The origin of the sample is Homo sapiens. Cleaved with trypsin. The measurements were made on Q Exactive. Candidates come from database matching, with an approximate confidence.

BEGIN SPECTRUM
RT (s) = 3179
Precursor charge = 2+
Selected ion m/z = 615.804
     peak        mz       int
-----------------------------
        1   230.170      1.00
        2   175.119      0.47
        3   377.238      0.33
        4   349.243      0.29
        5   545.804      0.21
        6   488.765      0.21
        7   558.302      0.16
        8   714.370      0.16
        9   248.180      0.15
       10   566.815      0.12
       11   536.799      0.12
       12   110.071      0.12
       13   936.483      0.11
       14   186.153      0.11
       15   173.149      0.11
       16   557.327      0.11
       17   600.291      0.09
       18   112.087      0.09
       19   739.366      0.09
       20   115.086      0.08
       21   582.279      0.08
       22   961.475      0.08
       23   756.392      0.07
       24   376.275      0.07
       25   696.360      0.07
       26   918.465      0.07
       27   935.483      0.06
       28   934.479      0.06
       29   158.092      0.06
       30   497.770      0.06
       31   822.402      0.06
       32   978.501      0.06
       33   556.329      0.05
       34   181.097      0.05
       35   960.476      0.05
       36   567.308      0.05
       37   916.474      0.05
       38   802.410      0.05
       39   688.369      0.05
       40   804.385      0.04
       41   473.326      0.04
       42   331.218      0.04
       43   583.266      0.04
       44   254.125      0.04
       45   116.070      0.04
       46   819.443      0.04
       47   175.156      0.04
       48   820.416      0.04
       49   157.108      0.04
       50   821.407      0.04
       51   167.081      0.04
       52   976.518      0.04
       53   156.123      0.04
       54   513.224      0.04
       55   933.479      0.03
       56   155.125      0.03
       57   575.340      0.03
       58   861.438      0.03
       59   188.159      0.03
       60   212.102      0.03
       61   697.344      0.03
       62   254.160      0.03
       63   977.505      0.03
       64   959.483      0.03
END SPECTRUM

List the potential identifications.
- [TMT6plex]-FPT[Phospho]MNRR - secure, 99%

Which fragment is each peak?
[(112.087, "imm. R-NH3"), (157.108, "y1-H2O"), (158.092, "y1-NH3"), (175.119, "y1"), (230.170, "tag ion"), (331.218, "y2"), (349.243, "a1"), (377.238, "b1"), (557.327, "b3-H3PO4"), (566.815, "prec-H3PO4²⁺"), (688.369, "b4-H3PO4"), (756.392, "y6-H3PO4"), (802.410, "b5-H3PO4")]